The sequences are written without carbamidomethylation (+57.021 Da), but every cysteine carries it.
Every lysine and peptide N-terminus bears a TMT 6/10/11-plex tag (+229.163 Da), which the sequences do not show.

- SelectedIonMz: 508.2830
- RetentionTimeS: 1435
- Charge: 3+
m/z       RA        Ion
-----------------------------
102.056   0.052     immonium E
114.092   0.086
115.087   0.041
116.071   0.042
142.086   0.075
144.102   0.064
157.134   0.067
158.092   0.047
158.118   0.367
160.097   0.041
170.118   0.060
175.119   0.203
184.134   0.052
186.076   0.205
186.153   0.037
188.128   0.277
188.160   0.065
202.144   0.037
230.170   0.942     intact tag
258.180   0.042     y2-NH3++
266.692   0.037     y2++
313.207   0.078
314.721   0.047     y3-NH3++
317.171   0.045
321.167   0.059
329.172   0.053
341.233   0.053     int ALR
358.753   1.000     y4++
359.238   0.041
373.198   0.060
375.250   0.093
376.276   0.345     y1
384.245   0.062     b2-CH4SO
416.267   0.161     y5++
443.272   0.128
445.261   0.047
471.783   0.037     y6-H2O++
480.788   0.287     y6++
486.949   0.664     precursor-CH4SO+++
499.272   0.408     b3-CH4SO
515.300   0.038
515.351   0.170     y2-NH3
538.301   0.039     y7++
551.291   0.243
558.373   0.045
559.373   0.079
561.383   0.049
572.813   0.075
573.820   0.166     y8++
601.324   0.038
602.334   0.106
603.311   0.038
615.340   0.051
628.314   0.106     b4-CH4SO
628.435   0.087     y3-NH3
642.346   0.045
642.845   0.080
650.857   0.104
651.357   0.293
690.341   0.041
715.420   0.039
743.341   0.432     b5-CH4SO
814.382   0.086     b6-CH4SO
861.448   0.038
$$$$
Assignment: M[+15.9949]ADEDALRK
ID confidence: 99%
Mods: oxidation on M1
Theoretical neutral mass: 1521.8227 Da
Precursor error: +2.9 ppm
Explained intensity: 58%
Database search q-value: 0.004
Species: Mus musculus

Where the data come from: Sample species: Mus musculus. Sample details: strain: C57BL/6 background; material: tibialis anterior muscle; health: mixed: healthy and Duchenne muscular dystrophy models; time: 16 weeks of age; multiplexed genotypes: wild type, mdx, mdx52 (3 mice each); fraction: IEF fraction 51. Digest: trypsin. Data were collected with HCD fragmentation on Q Exactive.